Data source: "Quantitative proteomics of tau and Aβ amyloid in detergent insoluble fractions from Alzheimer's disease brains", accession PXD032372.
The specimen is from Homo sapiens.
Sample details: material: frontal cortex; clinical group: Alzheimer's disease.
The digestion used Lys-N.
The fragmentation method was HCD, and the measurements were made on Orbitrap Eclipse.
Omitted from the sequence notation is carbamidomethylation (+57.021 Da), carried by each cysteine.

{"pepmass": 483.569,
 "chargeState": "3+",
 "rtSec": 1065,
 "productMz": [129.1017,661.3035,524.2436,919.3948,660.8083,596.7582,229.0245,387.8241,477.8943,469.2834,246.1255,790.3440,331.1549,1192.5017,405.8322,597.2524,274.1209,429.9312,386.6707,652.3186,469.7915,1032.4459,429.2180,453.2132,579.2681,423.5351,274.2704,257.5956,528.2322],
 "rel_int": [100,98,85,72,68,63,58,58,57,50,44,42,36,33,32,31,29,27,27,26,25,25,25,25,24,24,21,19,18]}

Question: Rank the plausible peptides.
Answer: KKCIEEHADRY
Confidence: high, 99%

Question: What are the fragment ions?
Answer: 129.1017 is b(2)^2+; 246.1255 is internal CI-28; 274.1209 is internal CI; 331.1549 is y(5)^2+; 386.6707 is y(6)-18^2+; 453.2132 is y(3); 477.8943 is prec-17^3+; 524.2436 is y(4); 596.7582 is y(9)^2+; 660.8083 is y(10)^2+; 661.3035 is y(5); 790.3440 is y(6); 919.3948 is y(7); 1192.5017 is y(9)

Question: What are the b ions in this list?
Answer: b2.

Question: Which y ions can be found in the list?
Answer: y3, y4, y5, y6, y7, y9 and y10.

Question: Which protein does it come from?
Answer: Unconventional myosin-Va (MYO5A, Q9Y4I1), residues 1006 to 1016.